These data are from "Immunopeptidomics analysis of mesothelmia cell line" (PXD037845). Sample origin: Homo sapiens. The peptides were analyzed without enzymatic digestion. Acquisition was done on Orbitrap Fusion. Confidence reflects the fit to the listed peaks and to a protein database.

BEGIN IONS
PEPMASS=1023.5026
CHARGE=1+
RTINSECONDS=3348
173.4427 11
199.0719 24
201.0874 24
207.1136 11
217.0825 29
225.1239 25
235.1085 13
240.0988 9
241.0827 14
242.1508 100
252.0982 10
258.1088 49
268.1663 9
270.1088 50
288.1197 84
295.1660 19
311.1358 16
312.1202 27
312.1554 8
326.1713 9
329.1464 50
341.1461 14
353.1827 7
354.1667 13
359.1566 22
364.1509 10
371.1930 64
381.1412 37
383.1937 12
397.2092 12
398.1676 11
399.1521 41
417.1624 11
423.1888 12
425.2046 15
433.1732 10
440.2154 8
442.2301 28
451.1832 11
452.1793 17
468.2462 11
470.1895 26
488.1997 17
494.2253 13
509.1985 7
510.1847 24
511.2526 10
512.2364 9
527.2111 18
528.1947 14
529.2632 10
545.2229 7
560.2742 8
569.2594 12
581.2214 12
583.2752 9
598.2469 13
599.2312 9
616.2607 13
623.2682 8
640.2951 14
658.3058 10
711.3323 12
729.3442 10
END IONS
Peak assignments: 295.17 y2+ +YL | 242.15 b2+ +LQ | 371.19 b3+ +E | 442.23 b4+ +A | 529.26 b5+ +S | 658.31 b6+ +E | 729.34 b7+ +A | 425.20 b4-NH3+ | 511.25 b5-H2O+ | 512.24 b5-NH3+ | 640.30 b6-H2O+ | 711.33 b7-H2O+ | 270.11 int(EAS-H2O) | 288.12 int(EAS) | 311.14 int(QEA-H2O) | 329.15 int(QEA) | 359.16 int(ASEA) | 364.15 int(EAY) | 417.16 int(EASE) | 451.18 int(SEAY)
Candidate peptides: {"LQEASEAYL": "very strong"}
Chemical formula: C45H70N10O17
Theoretical neutral mass: 1022.4920 Da
Share of listed intensity explained: 45%
Cleavages seen: 6 of 8
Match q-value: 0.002
Observed mass: 1022.495 Da